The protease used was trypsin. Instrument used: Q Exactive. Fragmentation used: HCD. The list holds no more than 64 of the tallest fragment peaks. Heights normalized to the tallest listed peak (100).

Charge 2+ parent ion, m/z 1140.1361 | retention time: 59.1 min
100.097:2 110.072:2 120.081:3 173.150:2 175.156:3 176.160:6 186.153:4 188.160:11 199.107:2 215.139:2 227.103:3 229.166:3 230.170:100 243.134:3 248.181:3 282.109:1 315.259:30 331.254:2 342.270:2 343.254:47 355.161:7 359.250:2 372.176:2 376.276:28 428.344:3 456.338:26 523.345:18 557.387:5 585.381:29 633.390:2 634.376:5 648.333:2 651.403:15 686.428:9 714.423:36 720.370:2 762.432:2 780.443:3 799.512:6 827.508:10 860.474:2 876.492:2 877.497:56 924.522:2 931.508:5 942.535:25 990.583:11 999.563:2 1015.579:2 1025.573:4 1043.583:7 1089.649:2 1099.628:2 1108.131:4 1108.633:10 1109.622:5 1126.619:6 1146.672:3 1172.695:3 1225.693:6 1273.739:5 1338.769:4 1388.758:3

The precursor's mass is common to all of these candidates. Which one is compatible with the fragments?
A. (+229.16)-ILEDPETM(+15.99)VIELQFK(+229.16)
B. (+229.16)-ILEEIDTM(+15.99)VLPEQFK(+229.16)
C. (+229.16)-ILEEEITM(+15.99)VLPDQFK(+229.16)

Candidate B, (+229.16)-ILEEIDTM(+15.99)VLPEQFK(+229.16). b and y ions matched: 6 for A, 14 for B and 7 for C.

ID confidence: 0.99
Assigned peaks:
120.081 F immonium
199.107 int(PE-28)
215.139 int(LE-28)
227.103 int(PE)
230.170 whole tag
243.134 int(LE)
315.259 a1
343.254 b1
355.161 int(PEQ)
359.250 y1-17
372.176 int(LEE)
376.276 y1
428.344 a2
456.338 b2
523.345 y2
557.387 a3
585.381 b3
633.390 y3-18
634.376 y3-17
651.403 y3
686.428 a4
714.423 b4
762.432 y4-18
780.443 y4
799.512 a5
827.508 b5
860.474 y5-17
877.497 y5
924.522 b6-18
942.535 b6
990.583 y6
1025.573 b7-18
1043.583 b7
1089.649 y7
1108.131 precursor-64^2
1108.633 precursor-64^2+i
1126.619 b8-64
1172.695 y8-64
1225.693 b9-64
1273.739 y9-64
1338.769 b10-64
1388.758 y10-64